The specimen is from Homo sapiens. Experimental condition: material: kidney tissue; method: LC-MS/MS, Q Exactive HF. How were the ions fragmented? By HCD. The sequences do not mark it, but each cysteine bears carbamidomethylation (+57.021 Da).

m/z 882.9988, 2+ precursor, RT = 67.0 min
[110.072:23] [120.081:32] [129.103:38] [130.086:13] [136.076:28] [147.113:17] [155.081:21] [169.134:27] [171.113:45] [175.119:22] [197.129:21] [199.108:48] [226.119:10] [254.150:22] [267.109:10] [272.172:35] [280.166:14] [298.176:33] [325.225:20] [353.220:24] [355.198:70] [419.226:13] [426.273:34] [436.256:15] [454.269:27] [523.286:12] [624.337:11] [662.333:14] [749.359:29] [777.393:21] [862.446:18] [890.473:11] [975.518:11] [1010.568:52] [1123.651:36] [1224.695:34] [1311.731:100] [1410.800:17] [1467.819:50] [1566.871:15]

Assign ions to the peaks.
mz,ion
155.081,int(PG)
169.134,int(PV-CO)
171.113,a2
175.119,y1
197.129,int(PV)
199.108,b2
254.150,int(PVG)
272.172,y2
280.166,b3-H2O
298.176,b3
353.220,int(PVGV)
355.198,b4
426.273,a5
436.256,b5-H2O
454.269,b5
523.286,b6-H2O
624.337,b7-H2O
1010.568,y9
1123.651,y10
1224.695,y11
1311.731,y12
1410.800,y13
1467.819,y14
1566.871,y15

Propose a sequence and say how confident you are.
TPVGVSTLEPGQTLLPR
Estimated confidence: very high

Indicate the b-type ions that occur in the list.
b2, b3, b4 and b5.